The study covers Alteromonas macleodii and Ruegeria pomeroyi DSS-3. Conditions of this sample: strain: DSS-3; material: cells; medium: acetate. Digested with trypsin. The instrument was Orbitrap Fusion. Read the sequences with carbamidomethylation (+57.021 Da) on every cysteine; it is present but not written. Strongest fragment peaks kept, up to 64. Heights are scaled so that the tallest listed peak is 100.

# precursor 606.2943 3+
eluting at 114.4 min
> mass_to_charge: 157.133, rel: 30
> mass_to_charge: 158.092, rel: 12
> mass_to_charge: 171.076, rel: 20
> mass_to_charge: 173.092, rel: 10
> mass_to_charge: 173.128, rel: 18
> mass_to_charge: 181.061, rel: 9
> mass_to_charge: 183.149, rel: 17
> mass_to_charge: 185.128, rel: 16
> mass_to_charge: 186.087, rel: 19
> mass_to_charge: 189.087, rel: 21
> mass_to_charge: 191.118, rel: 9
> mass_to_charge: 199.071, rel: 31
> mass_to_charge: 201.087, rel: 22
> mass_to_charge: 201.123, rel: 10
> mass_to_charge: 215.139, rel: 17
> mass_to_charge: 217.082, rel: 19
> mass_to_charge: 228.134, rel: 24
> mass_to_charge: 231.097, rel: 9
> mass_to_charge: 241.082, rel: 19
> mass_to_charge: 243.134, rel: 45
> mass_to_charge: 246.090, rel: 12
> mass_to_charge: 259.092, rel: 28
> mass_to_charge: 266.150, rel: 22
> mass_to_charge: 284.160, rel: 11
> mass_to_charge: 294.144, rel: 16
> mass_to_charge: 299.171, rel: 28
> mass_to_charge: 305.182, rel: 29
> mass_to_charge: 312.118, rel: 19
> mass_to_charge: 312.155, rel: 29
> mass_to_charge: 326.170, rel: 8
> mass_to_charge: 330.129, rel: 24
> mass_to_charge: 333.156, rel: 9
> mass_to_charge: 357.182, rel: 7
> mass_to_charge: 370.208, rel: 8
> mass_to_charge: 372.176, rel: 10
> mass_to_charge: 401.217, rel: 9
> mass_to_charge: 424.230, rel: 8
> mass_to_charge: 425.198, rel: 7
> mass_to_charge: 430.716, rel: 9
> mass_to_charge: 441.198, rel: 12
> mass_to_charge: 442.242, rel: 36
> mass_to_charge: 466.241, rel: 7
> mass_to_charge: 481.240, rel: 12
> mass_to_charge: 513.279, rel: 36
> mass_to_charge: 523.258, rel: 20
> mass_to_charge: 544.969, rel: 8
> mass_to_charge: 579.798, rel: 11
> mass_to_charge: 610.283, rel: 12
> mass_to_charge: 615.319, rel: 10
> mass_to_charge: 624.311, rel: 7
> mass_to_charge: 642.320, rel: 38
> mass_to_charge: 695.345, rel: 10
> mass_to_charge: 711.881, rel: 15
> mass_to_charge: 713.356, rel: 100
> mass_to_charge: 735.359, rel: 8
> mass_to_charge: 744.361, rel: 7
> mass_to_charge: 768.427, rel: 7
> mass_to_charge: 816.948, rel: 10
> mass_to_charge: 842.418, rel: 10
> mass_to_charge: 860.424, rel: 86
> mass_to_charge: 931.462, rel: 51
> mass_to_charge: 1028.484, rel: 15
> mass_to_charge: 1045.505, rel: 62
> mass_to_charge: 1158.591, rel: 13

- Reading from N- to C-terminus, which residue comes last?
  Lysine [K].

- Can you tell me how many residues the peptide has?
  Length: 17 residues.

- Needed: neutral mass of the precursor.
  (m/z − 1.00728) × 3 = 1815.861 Da.

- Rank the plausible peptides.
  #1 ESLEEALNAFAEAHGTK, very high, 99%

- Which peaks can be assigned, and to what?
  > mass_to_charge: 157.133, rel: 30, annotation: int. AL-CO
> mass_to_charge: 158.092, rel: 12, annotation: int. NA-CO
> mass_to_charge: 171.076, rel: 20, annotation: unassigned
> mass_to_charge: 173.092, rel: 10, annotation: int. EA-CO
> mass_to_charge: 173.128, rel: 18, annotation: int. SL-CO
> mass_to_charge: 181.061, rel: 9, annotation: unassigned
> mass_to_charge: 183.149, rel: 17, annotation: unassigned
> mass_to_charge: 185.128, rel: 16, annotation: int. AL
> mass_to_charge: 186.087, rel: 19, annotation: int. NA
> mass_to_charge: 189.087, rel: 21, annotation: a2
> mass_to_charge: 191.118, rel: 9, annotation: unassigned
> mass_to_charge: 199.071, rel: 31, annotation: b2-H2O
> mass_to_charge: 201.087, rel: 22, annotation: int. EA
> mass_to_charge: 201.123, rel: 10, annotation: int. SL
> mass_to_charge: 215.139, rel: 17, annotation: int. LE-CO
> mass_to_charge: 217.082, rel: 19, annotation: b2
> mass_to_charge: 228.134, rel: 24, annotation: int. LN
> mass_to_charge: 231.097, rel: 9, annotation: int. EE-CO
> mass_to_charge: 241.082, rel: 19, annotation: int. EE-H2O
> mass_to_charge: 243.134, rel: 45, annotation: int. LE
> mass_to_charge: 246.090, rel: 12, annotation: unassigned
> mass_to_charge: 259.092, rel: 28, annotation: int. EE
> mass_to_charge: 266.150, rel: 22, annotation: unassigned
> mass_to_charge: 284.160, rel: 11, annotation: unassigned
> mass_to_charge: 294.144, rel: 16, annotation: unassigned
> mass_to_charge: 299.171, rel: 28, annotation: int. ALN
> mass_to_charge: 305.182, rel: 29, annotation: y3
> mass_to_charge: 312.118, rel: 19, annotation: int. EEA-H2O
> mass_to_charge: 312.155, rel: 29, annotation: b3-H2O
> mass_to_charge: 326.170, rel: 8, annotation: unassigned
> mass_to_charge: 330.129, rel: 24, annotation: int. EEA
> mass_to_charge: 333.156, rel: 9, annotation: int. NAF
> mass_to_charge: 357.182, rel: 7, annotation: y7^2+
> mass_to_charge: 370.208, rel: 8, annotation: int. ALNA
> mass_to_charge: 372.176, rel: 10, annotation: int. LEE
> mass_to_charge: 401.217, rel: 9, annotation: unassigned
> mass_to_charge: 424.230, rel: 8, annotation: y4-H2O
> mass_to_charge: 425.198, rel: 7, annotation: unassigned
> mass_to_charge: 430.716, rel: 9, annotation: y8^2+
> mass_to_charge: 441.198, rel: 12, annotation: b4-H2O
> mass_to_charge: 442.242, rel: 36, annotation: y4
> mass_to_charge: 466.241, rel: 7, annotation: unassigned
> mass_to_charge: 481.240, rel: 12, annotation: unassigned
> mass_to_charge: 513.279, rel: 36, annotation: y5
> mass_to_charge: 523.258, rel: 20, annotation: y10^2+
> mass_to_charge: 544.969, rel: 8, annotation: unassigned
> mass_to_charge: 579.798, rel: 11, annotation: y11^2+
> mass_to_charge: 610.283, rel: 12, annotation: unassigned
> mass_to_charge: 615.319, rel: 10, annotation: y12^2+
> mass_to_charge: 624.311, rel: 7, annotation: y6-H2O
> mass_to_charge: 642.320, rel: 38, annotation: y6
> mass_to_charge: 695.345, rel: 10, annotation: y7-H2O
> mass_to_charge: 711.881, rel: 15, annotation: unassigned
> mass_to_charge: 713.356, rel: 100, annotation: y7
> mass_to_charge: 735.359, rel: 8, annotation: y14-H2O^2+
> mass_to_charge: 744.361, rel: 7, annotation: y14^2+
> mass_to_charge: 768.427, rel: 7, annotation: unassigned
> mass_to_charge: 816.948, rel: 10, annotation: unassigned
> mass_to_charge: 842.418, rel: 10, annotation: y8-H2O
> mass_to_charge: 860.424, rel: 86, annotation: y8
> mass_to_charge: 931.462, rel: 51, annotation: y9
> mass_to_charge: 1028.484, rel: 15, annotation: y10-NH3
> mass_to_charge: 1045.505, rel: 62, annotation: y10
> mass_to_charge: 1158.591, rel: 13, annotation: y11

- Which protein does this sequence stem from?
  Glutamate--tRNA ligase 2 (gltX2, Q5LRH2, Ruegeria pomeroyi), residues 408 to 424.

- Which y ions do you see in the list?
  y3, y4, y5, y6, y7, y8, y9, y10, y11, y12 and y14.